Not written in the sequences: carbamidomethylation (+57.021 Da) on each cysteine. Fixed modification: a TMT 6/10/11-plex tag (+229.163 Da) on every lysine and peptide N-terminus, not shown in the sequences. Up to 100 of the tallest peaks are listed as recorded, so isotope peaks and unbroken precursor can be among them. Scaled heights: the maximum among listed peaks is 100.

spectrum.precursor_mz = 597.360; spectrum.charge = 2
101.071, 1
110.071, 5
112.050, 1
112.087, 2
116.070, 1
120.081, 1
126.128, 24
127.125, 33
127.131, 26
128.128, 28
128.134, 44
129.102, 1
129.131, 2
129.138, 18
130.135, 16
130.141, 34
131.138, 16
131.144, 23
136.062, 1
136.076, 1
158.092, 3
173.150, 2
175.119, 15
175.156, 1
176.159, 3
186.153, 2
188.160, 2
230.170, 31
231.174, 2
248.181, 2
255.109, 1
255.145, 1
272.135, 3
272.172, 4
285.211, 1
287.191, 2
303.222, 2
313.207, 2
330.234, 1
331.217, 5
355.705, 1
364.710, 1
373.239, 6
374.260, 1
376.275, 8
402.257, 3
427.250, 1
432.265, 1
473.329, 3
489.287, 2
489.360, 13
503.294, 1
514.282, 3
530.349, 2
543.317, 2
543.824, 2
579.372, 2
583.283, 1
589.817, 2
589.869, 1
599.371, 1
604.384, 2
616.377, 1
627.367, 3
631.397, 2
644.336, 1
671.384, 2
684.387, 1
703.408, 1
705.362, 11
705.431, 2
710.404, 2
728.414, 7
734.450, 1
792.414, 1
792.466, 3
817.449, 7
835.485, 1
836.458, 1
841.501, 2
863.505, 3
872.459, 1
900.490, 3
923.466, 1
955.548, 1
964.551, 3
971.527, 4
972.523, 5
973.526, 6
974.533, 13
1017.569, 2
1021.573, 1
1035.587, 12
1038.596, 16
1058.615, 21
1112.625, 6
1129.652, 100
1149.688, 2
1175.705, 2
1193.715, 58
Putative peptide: TASTDLK
Confidence: probable
Modifications: only the fixed ones
Elemental formula: C46[13C]8H94N10[15N]2O17
Intensity explained: 56%
Bond coverage: 6 of 6
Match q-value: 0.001
Precursor neutral mass: 1192.705 Da
Stretches of unproven order: none
Matched peaks: 126.128 = reporter ion | 127.125 = reporter ion | 127.131 = reporter ion | 128.128 = reporter ion | 128.134 = reporter ion | 129.131 = reporter ion | 129.138 = reporter ion | 130.135 = reporter ion | 130.141 = reporter ion | 131.138 = reporter ion | 131.144 = reporter ion | 230.170 = tag ion | 231.174 = tag ion M+1 | 303.222 = a1 | 331.217 = b1 | 374.260 = a2 | 376.275 = y1 | 402.257 = b2 | 489.287 = b3 | 489.360 = y2 | 604.384 = y3 | 705.362 = b5 | 705.431 = y4 | 792.466 = y5 | 863.505 = y6 | 1193.715 = p

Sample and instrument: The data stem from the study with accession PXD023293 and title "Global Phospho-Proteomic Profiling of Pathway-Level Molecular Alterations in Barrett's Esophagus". Biological source: Homo sapiens. Sample conditions: material: esophageal biopsy; multiplexed: Barrett's esophagus, paired adjacent normal and non-Barrett's control biopsies. Protein digestion was performed with trypsin. The spectra were recorded on Q Exactive HF-X. Multiply charged fragments may be listed at their singly charged m/z, since the data were charge-deconvoluted.